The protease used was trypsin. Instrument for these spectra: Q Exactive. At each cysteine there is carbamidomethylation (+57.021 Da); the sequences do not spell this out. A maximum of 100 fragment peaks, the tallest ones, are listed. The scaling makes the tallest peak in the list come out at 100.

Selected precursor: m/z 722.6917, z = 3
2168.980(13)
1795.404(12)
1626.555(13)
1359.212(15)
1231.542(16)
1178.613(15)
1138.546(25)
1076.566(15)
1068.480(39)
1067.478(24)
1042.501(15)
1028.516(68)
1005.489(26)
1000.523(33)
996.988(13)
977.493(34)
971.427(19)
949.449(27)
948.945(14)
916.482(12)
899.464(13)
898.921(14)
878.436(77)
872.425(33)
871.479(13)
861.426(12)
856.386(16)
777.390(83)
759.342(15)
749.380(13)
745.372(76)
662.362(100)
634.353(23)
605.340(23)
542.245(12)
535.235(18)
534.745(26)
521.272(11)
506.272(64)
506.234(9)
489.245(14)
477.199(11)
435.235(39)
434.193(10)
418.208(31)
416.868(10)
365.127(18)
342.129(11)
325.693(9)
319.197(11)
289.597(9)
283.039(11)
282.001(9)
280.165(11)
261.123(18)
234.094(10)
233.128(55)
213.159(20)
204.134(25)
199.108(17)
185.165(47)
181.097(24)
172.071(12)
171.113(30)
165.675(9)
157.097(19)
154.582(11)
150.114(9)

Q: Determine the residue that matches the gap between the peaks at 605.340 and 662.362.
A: The distance between the peaks is 57.022, which fits the residue mass of glycine (G), 57.021.

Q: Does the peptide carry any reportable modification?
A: No, none.

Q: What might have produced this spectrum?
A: GVLTGRWEEPYTDGVAPYR
Confidence: confident
Not ruled out: none in contention

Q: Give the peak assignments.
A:
- 662.36: y6
- 777.39: y7
- 878.44: y8
- 1028.52: b9
- 506.27: y4
- 435.24: y3
- 1000.52: a9
- 418.21: y3-NH3
- 949.45: y16++ M+1
- 1005.49: y17++
- 1138.55: y10
- 605.34: y5
- 157.10: b2
- 489.25: y4-NH3
- 948.95: y16++
- 477.20: internal-PYTD

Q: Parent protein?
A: protein-glutamine gamma-glutamyltransferase (tgm2l, A0A671VEC6), residues 296 to 314.

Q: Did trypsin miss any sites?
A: Yes, 1; the enzyme did not cut after R6.

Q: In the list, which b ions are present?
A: b2 and b9.

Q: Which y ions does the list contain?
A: y3, y4, y5, y6, y7, y8, y10, y16 and y17.